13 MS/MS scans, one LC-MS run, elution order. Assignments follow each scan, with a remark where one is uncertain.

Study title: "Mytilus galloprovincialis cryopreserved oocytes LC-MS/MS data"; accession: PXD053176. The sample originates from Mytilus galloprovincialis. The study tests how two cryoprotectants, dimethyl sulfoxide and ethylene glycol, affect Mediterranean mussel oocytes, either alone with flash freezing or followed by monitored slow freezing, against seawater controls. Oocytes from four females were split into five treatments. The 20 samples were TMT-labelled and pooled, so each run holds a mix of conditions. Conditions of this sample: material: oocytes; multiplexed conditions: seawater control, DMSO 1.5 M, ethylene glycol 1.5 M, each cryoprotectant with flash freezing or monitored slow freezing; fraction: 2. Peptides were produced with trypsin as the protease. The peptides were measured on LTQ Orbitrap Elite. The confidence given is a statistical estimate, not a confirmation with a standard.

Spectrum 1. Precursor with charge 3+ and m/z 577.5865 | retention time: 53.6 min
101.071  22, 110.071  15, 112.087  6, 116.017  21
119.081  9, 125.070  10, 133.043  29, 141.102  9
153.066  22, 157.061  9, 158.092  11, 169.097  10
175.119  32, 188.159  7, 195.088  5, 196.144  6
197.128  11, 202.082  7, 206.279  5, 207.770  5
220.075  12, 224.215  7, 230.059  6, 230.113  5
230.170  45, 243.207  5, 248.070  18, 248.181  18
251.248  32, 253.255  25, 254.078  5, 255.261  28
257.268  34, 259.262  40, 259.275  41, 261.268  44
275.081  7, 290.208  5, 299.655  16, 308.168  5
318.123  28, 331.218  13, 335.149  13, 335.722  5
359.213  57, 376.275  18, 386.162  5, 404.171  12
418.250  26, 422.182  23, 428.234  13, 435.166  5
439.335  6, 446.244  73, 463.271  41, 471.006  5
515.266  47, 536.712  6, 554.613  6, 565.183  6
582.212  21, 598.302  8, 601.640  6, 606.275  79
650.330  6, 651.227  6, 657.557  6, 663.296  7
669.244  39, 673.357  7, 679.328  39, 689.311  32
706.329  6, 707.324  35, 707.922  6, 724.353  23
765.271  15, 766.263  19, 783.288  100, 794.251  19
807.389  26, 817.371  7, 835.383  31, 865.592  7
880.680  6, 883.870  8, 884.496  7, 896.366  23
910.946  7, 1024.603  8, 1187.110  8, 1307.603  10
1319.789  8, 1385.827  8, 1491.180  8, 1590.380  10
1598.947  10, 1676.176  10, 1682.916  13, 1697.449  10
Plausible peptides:
1. (tmt)-ESC(cam)TQINSC(cam)SC(cam)R | 99%
Modified residues: a TMT 6/10/11-plex tag on the N-terminus, carbamidomethylation on C3, carbamidomethylation on C9 and carbamidomethylation on C11; Mass error: -0.5 ppm; Intensity explained: 52%
Fragment ions:
mz,ion
101.07,Q immonium
112.09,R-NH3 immonium
133.04,C(cam) immonium
158.09,y1-NH3
175.12,y1
202.08,int NS
220.08,int SC(cam)-CO
230.06,int SC(cam)-H2O
230.11,int TQ
230.17,cleaved tag
248.07,int SC(cam)
318.12,y2-NH3
331.22,a1
335.15,y2
359.21,b1
404.17,y3-H2O
418.25,a2
422.18,y3
428.23,b2-H2O
446.24,b2
565.18,y4-NH3
582.21,y4
606.28,b3
669.24,y5
679.33,a4
689.31,b4-H2O
707.32,b4
765.27,y6-H2O
766.26,y6-NH3
783.29,y6
807.39,a5
817.37,b5-H2O
835.38,b5
896.37,y7

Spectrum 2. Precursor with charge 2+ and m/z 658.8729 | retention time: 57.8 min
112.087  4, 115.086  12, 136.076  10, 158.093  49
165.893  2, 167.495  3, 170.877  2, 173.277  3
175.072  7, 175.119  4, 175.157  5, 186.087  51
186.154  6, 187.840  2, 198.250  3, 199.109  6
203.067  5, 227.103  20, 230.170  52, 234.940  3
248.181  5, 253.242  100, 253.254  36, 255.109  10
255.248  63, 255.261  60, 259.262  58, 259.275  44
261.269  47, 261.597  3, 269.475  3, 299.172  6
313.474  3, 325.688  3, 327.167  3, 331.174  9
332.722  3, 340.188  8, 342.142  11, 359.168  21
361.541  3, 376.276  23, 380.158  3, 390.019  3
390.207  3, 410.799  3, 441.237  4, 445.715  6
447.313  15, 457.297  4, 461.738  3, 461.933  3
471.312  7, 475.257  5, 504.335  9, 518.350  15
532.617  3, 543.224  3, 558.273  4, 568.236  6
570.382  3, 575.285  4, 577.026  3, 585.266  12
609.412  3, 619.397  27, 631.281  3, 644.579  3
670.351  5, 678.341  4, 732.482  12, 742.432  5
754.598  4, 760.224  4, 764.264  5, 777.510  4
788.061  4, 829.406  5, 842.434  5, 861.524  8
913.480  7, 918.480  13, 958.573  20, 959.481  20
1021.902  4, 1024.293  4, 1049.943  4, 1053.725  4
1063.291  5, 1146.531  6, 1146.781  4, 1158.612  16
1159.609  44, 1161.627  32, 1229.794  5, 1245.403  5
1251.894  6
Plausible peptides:
1. SDRPELTAAK(tmt) | 99%
Modified residues: a TMT 6/10/11-plex tag on K10; Mass error: +1.0 ppm; Intensity explained: 21%
Fragment ions:
mz,ion
112.09,R-NH3 immonium
175.07,a2
203.07,b2
230.17,cleaved tag
331.17,a3
342.14,b3-NH3
359.17,b3
376.28,y1
447.31,y2
518.35,y3
568.24,b5-NH3
585.27,b5
619.40,y4
732.48,y5
861.52,y6
958.57,y7

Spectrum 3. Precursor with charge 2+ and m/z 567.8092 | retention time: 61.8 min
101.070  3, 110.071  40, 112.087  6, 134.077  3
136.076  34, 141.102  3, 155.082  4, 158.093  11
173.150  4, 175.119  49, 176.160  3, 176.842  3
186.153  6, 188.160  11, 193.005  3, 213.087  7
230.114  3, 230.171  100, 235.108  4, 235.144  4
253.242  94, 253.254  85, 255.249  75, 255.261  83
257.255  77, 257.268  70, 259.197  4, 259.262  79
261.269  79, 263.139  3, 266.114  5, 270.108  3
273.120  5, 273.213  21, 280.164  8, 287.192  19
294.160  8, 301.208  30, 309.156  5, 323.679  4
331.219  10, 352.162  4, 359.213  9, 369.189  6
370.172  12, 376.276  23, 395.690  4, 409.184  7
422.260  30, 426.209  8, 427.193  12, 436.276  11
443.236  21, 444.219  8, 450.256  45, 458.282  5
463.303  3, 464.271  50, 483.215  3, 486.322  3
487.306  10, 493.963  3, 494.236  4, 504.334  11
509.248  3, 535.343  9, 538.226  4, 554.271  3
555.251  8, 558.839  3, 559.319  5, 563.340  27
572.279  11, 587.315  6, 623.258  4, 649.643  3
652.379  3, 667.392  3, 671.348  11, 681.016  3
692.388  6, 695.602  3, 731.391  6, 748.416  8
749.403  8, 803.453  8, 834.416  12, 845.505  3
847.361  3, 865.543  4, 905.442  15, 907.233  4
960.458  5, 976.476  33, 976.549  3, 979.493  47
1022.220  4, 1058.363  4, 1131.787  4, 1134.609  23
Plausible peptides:
1. (tmt)-AYVQGPN(deam)R | 98%
Modified residues: a TMT 6/10/11-plex tag on the N-terminus and deamidation on N7; Mass error: +0.6 ppm; Intensity explained: 29%
Fragment ions:
mz,ion
101.07,Q immonium
112.09,R-NH3 immonium
136.08,Y immonium
158.09,y1-NH3
175.12,y1
230.17,cleaved tag
270.11,int GPN(deam)
273.12,y2-NH3
273.21,a1
301.21,b1
369.19,y3-H2O
370.17,y3-NH3
426.21,y4-H2O
427.19,y4-NH3
436.28,a2
444.22,y4
464.27,b2
535.34,a3
555.25,y5-NH3
563.34,b3
572.28,y5
671.35,y6
731.39,b5-NH3
748.42,b5
834.42,y7
1134.61,parent

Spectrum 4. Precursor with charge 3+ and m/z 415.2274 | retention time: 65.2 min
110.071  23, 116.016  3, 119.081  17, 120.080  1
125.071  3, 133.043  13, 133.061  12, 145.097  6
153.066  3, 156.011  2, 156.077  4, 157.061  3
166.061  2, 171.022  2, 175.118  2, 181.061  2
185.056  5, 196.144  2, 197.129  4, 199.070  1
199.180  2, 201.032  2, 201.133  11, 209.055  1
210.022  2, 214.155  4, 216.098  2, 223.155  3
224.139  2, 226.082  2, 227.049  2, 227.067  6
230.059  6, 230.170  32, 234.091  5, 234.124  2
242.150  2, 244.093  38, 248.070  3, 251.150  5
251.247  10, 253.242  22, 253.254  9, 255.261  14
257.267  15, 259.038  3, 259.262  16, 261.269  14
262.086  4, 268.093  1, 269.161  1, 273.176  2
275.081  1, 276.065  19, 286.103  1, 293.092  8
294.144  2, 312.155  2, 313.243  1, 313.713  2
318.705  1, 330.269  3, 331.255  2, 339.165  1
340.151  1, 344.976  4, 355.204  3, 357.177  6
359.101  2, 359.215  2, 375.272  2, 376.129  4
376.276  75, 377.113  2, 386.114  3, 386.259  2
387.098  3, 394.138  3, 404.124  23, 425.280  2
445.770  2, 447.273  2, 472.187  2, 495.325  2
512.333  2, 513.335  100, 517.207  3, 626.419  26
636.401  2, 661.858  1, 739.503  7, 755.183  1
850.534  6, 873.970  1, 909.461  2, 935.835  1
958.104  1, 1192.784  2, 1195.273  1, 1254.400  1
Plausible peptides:
1. TC(cam)DQLLHK(tmt) | 99%
Modified residues: carbamidomethylation on C2 and a TMT 6/10/11-plex tag on K8; Mass error: +0.8 ppm; Intensity explained: 47%
Fragment ions:
mz,ion
110.07,H immonium
133.04,C(cam) immonium
230.17,cleaved tag
234.09,a2
262.09,b2
313.71,y3(2+)
357.18,int DQL
359.10,b3-H2O
376.28,y1
377.11,b3
404.12,int C(cam)DQ
495.33,y2-H2O
513.34,y2
517.21,int C(cam)DQL
626.42,y3
739.50,y4
850.53,y5-NH3

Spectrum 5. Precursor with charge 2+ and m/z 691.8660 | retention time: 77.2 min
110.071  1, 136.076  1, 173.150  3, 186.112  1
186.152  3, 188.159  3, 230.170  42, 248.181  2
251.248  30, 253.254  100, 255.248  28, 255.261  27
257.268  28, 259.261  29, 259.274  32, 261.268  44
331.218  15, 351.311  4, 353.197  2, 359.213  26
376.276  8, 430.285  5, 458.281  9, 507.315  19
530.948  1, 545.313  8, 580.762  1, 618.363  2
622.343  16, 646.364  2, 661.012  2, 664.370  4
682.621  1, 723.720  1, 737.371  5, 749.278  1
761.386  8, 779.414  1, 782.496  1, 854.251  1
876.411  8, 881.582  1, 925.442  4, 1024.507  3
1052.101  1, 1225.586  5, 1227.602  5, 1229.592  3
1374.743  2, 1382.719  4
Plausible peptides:
1. (tmt)-EVSTN(deam)DMK(tmt) | 99%
Modified residues: a TMT 6/10/11-plex tag on the N-terminus, deamidation on N5 and a TMT 6/10/11-plex tag on K8; Mass error: +0.7 ppm; Intensity explained: 33%
Fragment ions:
mz,ion
230.17,cleaved tag
331.22,a1
359.21,b1
376.28,y1
430.29,a2
458.28,b2
507.32,y2
545.31,b3
618.36,a4
622.34,y3
646.36,b4
737.37,y4
761.39,b5
876.41,b6
925.44,y6
1024.51,y7
1382.72,parent

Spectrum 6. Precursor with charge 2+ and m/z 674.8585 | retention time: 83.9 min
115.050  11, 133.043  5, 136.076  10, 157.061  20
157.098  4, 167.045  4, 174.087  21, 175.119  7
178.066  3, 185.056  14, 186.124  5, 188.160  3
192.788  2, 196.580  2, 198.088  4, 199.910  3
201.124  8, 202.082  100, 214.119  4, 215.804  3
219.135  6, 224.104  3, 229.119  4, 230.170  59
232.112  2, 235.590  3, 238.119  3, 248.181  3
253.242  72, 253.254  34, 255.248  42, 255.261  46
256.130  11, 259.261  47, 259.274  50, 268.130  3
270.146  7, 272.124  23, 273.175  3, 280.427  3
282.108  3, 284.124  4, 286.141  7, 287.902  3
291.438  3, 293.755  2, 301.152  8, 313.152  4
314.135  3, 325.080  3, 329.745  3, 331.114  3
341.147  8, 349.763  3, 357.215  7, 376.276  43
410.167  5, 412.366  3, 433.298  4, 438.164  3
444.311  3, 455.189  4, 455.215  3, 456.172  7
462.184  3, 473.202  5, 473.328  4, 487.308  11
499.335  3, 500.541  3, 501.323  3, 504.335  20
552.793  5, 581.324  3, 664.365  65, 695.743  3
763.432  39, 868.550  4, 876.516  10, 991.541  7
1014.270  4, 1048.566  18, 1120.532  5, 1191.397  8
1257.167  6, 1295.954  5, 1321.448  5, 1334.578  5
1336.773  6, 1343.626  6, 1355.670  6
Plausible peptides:
1. SNVGDIVC(cam)QK(tmt) | 99%
Modified residues: carbamidomethylation on C8 and a TMT 6/10/11-plex tag on K10; Mass error: +0.4 ppm; Intensity explained: 45%
Fragment ions:
mz,ion
133.04,C(cam) immonium
174.09,a2
185.06,b2-NH3
202.08,b2
230.17,cleaved tag
272.12,int VGD
284.12,b3-NH3
286.14,int GDI
301.15,b3
341.15,b4-NH3
376.28,y1
455.19,b5-H2O
456.17,b5-NH3
473.20,b5
487.31,y2-NH3
504.34,y2
664.37,y3
763.43,y4
876.52,y5
991.54,y6
1048.57,y7

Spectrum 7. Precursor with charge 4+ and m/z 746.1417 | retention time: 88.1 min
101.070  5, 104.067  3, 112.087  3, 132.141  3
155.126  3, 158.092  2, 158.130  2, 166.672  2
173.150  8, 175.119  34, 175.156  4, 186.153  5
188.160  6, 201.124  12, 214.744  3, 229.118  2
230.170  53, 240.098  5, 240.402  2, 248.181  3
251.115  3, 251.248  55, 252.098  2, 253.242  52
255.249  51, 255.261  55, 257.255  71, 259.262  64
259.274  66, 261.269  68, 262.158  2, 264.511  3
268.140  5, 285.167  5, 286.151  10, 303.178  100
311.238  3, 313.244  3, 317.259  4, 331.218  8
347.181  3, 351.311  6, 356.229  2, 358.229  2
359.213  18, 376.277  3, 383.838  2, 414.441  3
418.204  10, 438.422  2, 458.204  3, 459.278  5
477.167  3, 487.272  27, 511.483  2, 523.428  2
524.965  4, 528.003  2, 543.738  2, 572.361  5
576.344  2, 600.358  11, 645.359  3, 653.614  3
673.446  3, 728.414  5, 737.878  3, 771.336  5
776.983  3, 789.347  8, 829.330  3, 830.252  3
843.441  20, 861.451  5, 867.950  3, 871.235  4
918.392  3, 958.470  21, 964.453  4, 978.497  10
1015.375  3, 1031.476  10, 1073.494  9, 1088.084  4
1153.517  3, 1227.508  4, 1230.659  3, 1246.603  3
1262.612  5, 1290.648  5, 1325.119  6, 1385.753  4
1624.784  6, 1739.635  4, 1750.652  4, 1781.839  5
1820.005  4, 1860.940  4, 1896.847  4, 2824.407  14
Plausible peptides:
1. (tmt)-EQIQDN(deam)DK(tmt)YK(tmt)LEQQDDQR | 90%
Modified residues: a TMT 6/10/11-plex tag on the N-terminus, deamidation on N6, a TMT 6/10/11-plex tag on K8 and a TMT 6/10/11-plex tag on K10; Mass error: +1.0 ppm; Intensity explained: 34%
Fragment ions:
mz,ion
101.07,Q immonium
112.09,R-NH3 immonium
158.09,y1-NH3
175.12,y1
230.17,cleaved tag
285.17,y2-H2O
286.15,y2-NH3
303.18,y2
331.22,a1
359.21,b1
418.20,y3
459.28,a2
487.27,b2
572.36,a3
600.36,b3
728.41,b4
771.34,y6-H2O
789.35,y6
843.44,b5
918.39,y7
958.47,b6
1031.48,y8
1073.49,b7

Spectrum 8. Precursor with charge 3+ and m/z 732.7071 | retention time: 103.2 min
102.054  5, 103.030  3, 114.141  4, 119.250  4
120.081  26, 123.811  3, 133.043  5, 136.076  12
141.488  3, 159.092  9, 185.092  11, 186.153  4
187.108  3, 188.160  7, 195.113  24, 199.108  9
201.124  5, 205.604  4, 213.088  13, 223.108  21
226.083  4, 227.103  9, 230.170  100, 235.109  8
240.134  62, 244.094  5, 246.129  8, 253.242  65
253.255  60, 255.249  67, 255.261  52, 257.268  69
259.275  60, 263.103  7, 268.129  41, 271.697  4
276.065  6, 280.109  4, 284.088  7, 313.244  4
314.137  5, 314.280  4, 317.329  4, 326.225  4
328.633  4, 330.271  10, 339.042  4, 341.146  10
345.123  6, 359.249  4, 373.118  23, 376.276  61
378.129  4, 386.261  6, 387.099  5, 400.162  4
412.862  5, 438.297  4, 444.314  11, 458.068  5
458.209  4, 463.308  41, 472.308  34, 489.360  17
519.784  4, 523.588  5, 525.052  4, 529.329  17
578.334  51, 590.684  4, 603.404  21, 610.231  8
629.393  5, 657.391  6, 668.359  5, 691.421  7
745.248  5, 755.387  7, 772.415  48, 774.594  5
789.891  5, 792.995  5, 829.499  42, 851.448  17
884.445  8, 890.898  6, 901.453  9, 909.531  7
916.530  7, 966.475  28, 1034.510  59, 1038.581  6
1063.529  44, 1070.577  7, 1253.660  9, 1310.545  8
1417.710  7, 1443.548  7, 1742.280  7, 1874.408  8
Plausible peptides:
1. NK(tmt)GQDFDVPDC(cam)IDSK(tmt) | 99%
Modified residues: a TMT 6/10/11-plex tag on K2, carbamidomethylation on C11 and a TMT 6/10/11-plex tag on K15; Mass error: +2.7 ppm; Intensity explained: 37%
Fragment ions:
mz,ion
120.08,F immonium
133.04,C(cam) immonium
230.17,cleaved tag
359.25,y1-NH3
373.12,int PDC(cam)
376.28,y1
378.13,int DFD
444.31,a2
463.31,y2
472.31,b2
529.33,b3
578.33,y3
629.39,a4
657.39,b4
691.42,y4
755.39,b5-NH3
772.42,b5
851.45,y5
966.48,y6
1034.51,b7
1063.53,y7

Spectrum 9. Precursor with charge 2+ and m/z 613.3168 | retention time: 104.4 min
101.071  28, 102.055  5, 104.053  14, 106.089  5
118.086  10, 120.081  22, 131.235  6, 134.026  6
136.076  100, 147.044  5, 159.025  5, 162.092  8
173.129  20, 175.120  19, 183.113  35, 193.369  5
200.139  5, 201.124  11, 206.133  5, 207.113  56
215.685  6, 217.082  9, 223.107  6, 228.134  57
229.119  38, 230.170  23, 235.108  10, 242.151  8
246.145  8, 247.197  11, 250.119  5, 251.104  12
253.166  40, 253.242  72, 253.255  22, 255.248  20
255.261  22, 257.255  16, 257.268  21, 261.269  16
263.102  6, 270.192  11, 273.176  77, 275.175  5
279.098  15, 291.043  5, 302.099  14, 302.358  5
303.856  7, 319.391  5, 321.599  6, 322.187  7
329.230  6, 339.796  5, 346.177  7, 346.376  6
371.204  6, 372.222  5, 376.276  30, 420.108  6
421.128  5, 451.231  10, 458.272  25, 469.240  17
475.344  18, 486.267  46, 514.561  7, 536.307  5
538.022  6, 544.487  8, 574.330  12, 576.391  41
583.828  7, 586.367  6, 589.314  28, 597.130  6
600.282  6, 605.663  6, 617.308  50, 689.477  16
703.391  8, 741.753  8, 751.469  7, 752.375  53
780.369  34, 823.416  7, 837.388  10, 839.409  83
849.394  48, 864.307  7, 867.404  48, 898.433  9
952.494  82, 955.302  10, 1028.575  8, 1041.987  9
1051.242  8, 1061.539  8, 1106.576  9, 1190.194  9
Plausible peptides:
1. LRSEMYSLQV | 99%
Modified residues: none; Mass error: +1.5 ppm; Intensity explained: 42%
Fragment ions:
mz,ion
101.07,Q immonium
102.06,E immonium
104.05,M immonium
118.09,y1
136.08,Y immonium
228.13,y2-H2O
229.12,y2-NH3
246.15,y2
253.17,b2-NH3
270.19,b2
329.23,a3
458.27,a4
469.24,b4-NH3
486.27,b4
589.31,a5
600.28,b5-NH3
617.31,b5
752.38,a6
780.37,b6
839.41,a7
849.39,b7-H2O
867.40,b7

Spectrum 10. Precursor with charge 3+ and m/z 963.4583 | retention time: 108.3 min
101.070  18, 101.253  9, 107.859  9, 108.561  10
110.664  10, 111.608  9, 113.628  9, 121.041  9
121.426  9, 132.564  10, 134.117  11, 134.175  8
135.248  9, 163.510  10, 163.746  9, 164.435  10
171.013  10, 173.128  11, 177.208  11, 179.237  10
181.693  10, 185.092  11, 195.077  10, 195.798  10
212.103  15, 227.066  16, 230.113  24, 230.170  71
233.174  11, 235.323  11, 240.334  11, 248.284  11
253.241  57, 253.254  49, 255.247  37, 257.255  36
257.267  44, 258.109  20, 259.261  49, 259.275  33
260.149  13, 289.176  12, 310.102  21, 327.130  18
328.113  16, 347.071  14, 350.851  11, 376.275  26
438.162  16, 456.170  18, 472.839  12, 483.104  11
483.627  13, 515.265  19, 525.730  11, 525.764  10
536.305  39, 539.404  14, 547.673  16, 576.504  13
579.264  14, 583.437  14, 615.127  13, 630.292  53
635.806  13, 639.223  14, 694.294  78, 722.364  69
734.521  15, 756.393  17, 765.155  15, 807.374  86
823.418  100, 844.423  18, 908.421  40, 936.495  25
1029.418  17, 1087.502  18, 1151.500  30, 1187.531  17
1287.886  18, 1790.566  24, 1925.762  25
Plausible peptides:
1. (tmt)-SM(ox)DDLTQDQTVQETDITGEC(cam)K(tmt) | 99%
Modified residues: a TMT 6/10/11-plex tag on the N-terminus, oxidation on M2, carbamidomethylation on C20 and a TMT 6/10/11-plex tag on K21; Mass error: +2.1 ppm; Intensity explained: 39%
Fragment ions:
mz,ion
101.07,Q immonium
230.17,cleaved tag
376.28,y1
515.27,b3-CH4SO
536.31,y2
579.26,b3
630.29,b4-CH4SO
694.29,b4
722.36,y4
807.37,b5
823.42,y5
844.42,b6-CH4SO
908.42,b6
936.50,y6
1087.50,b8-CH4SO
1151.50,b8

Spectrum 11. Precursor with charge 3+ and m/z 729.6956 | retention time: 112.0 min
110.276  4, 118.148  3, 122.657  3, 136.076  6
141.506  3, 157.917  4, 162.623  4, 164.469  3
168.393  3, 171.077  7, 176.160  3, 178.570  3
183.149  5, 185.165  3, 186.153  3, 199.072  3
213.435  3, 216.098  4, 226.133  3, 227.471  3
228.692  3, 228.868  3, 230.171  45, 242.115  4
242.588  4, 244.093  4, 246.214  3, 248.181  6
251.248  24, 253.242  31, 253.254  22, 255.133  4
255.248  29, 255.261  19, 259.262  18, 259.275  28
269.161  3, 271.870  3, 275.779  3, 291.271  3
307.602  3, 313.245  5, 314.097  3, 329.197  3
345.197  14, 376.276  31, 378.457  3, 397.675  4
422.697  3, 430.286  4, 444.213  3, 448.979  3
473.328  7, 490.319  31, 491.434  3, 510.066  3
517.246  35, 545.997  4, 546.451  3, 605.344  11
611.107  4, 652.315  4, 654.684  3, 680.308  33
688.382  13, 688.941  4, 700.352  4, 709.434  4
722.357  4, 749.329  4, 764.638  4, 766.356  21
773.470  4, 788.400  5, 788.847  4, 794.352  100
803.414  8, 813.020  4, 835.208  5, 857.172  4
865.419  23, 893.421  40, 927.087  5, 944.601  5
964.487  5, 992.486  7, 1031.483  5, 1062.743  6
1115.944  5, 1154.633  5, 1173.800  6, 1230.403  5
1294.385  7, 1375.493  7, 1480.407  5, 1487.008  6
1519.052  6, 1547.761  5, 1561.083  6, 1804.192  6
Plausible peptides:
1. (tmt)-N(deam)GDYNVVINTDM(ox)N(deam)NK(tmt) | 95%
Modified residues: a TMT 6/10/11-plex tag on the N-terminus, deamidation on N1, oxidation on M12, deamidation on N13 and a TMT 6/10/11-plex tag on K15; Mass error: +3.8 ppm; Intensity explained: 44%
Fragment ions:
mz,ion
136.08,Y immonium
230.17,cleaved tag
345.20,b1
376.28,y1
490.32,y2
517.25,b3
605.34,y3
652.32,a4
680.31,b4
688.38,y4-CH4SO
766.36,a5
794.35,b5
803.41,y5-CH4SO
893.42,b6
964.49,a7
992.49,b7

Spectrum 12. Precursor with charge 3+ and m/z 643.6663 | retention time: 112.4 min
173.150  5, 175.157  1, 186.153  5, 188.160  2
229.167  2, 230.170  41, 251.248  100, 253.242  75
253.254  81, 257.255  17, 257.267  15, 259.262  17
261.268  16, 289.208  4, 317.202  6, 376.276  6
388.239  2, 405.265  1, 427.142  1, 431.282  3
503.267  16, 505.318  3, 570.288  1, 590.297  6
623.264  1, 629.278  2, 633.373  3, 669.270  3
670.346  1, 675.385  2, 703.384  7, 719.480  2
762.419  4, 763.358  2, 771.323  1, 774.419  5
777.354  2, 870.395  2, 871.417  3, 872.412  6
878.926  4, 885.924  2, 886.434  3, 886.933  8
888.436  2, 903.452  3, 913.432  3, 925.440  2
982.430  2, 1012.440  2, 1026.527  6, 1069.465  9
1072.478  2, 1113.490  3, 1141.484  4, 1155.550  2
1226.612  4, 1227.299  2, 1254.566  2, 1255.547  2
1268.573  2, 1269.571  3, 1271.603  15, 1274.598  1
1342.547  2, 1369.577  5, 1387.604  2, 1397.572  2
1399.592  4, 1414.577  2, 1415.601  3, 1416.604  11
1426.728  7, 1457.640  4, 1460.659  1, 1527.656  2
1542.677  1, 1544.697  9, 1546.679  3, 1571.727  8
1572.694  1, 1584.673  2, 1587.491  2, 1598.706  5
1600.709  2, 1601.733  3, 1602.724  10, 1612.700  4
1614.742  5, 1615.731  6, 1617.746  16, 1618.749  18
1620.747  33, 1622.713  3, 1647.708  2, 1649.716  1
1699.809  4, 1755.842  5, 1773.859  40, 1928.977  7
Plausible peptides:
1. (tmt)-SADSLAEIEEQEK(tmt) plus a sodium ion in place of a proton (+21.982 Da), site not determined | 40%
Fragment ions:
mz,ion
230.17,cleaved tag
289.21,a1
317.20,b1
376.28,y1
388.24,b2
503.27,b3
505.32,y2
590.30,b4
633.37,y3
670.35,y9(2+)
675.39,a5
703.38,b5
762.42,y4
774.42,b6
903.45,b7
913.43,y5
1026.53,y6
1226.61,y8
1426.73,y10
1928.98,parent

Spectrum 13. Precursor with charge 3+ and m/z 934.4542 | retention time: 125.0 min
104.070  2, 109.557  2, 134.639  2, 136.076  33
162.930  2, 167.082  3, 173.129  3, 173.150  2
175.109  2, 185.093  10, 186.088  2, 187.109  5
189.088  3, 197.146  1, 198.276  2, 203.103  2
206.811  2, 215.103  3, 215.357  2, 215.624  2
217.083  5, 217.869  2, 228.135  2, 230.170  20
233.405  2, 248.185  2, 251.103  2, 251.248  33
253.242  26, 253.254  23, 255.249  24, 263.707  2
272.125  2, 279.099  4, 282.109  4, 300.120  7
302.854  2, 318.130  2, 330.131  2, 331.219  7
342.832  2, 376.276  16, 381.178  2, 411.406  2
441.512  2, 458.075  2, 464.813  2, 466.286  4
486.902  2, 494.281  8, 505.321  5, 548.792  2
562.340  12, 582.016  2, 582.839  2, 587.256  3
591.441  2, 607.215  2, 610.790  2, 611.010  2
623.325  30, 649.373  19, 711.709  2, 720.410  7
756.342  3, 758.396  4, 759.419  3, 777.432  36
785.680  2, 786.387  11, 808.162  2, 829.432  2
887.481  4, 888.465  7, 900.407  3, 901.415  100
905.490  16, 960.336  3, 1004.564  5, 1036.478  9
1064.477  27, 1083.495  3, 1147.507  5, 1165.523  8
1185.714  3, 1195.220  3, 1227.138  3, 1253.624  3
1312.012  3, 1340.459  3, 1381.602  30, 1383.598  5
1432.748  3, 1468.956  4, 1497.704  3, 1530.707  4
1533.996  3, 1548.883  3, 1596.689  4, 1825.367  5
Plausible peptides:
1. (tmt)-TYEYDYTTDVDTTVQGASGEK(tmt) | 75%
Fragment ions:
mz,ion
136.08,Y immonium
175.11,int TT-CO
185.09,int TT-H2O
186.09,int QG
187.11,int DV-CO
189.09,int TD-CO
203.10,int TT
215.10,int DV
217.08,int TD
228.14,int VQ
230.17,cleaved tag
251.10,int YD-CO
279.10,int YD
300.12,int TTD-H2O
318.13,int TTD
330.13,int DVD
331.22,b1
376.28,y1
466.29,a2
494.28,b2
505.32,y2
562.34,y3
623.33,b3
649.37,y4
720.41,y5
758.40,a4
759.42,y6-H2O
777.43,y6
786.39,b4
887.48,y7-H2O
888.47,y7-NH3
901.42,b5
905.49,y7
1004.56,y8
1036.48,a6
1064.48,b6
1147.51,b7-H2O
1165.52,b7
1381.60,b9